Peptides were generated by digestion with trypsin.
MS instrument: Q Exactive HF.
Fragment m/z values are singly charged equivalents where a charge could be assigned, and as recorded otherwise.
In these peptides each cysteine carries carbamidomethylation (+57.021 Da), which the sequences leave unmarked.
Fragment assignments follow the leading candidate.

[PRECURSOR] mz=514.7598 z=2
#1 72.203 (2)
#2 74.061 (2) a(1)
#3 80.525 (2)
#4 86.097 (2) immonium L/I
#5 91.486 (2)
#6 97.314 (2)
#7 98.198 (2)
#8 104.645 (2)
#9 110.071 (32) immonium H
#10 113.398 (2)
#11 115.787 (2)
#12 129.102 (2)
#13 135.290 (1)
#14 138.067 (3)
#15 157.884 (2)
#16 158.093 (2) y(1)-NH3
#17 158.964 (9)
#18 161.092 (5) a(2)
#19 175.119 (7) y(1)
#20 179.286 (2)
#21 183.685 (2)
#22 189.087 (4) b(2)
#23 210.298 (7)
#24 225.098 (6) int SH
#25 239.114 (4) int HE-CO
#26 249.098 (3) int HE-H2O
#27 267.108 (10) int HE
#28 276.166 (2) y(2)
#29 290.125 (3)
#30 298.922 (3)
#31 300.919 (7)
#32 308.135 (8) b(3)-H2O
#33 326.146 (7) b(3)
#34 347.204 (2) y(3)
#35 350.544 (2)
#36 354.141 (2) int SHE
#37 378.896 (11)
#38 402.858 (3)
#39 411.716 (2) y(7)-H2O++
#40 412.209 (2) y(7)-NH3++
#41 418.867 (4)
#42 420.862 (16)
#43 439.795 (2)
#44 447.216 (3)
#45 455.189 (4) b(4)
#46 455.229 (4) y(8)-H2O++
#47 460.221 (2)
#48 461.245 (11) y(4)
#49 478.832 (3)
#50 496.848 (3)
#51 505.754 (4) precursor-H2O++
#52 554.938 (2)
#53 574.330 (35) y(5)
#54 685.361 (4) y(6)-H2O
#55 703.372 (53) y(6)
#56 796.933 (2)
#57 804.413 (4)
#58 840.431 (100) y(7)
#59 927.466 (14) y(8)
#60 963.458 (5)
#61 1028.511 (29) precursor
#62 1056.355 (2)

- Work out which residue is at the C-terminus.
  Residue: arginine (R).

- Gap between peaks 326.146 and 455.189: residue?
  The gap comes to 129.043. The residue that fits is glutamate (E), residue mass 129.043.

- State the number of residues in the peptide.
  Number of residues: 9.

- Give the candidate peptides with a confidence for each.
  TSHELNATR [99%]

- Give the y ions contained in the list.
  y1, y2, y3, y4, y5, y6, y7 and y8.

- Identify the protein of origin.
  Uncharacterized protein (NVIE_016730, A0A060HR06), residues 267 to 275.

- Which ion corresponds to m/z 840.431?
  The signal at m/z 840.431 is annotated y(7): the last 7 residues (HELNATR), charge 1+.